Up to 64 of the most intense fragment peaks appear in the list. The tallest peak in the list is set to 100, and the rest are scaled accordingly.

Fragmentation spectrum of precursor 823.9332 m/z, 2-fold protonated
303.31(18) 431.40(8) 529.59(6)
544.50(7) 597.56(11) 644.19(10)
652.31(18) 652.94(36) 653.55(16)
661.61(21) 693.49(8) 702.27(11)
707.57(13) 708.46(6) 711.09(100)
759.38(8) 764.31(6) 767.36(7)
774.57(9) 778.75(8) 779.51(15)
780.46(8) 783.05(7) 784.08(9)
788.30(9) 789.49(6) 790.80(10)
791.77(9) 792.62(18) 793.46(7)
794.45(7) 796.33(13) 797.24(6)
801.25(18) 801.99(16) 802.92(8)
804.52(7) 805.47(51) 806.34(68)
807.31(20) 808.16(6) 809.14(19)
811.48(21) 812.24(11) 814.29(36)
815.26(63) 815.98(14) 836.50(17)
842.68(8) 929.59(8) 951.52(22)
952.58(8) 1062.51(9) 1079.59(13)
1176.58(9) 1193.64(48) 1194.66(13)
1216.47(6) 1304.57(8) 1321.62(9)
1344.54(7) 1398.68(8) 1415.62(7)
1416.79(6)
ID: LLVQNQDEM[+31.9898]LKAGR
Certainty: high
Chemical formula: C68H119N21O24S
Explained intensity: 44%
Cleavages seen: 11 of 13
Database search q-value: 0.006
Observed mass: 1645.852 Da
Marked peaks:
mz,ion
303.31,y3+
431.40,y4+
544.50,y5+
597.56,y10++
661.61,y11++
707.57,y6+
708.46,y6+ 13C
711.09,y12++
767.36,y13++
794.45,b7-NH3+
811.48,b7+
815.26,precursor-H2O++
836.50,y7+
951.52,y8+
952.58,y8+ 13C
1062.51,y9-NH3+
1079.59,y9+
1176.58,y10-NH3+
1193.64,y10+
1194.66,y10+ 13C
1304.57,y11-NH3+
1321.62,y11+
1398.68,b12-NH3+

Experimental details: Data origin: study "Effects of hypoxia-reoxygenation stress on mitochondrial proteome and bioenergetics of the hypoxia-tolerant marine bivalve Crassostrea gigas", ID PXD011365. The sample was obtained from Magallana gigas. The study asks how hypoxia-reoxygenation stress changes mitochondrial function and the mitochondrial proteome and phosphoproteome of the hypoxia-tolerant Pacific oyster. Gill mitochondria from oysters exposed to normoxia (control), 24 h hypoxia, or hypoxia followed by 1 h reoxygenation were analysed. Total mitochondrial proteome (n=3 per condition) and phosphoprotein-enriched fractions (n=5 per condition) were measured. The sample: material: gill mitochondria. Enzyme used for proteolysis: trypsin. MS2 fragmentation method: CID. The fragment scans are low resolution (about ±0.5 m/z).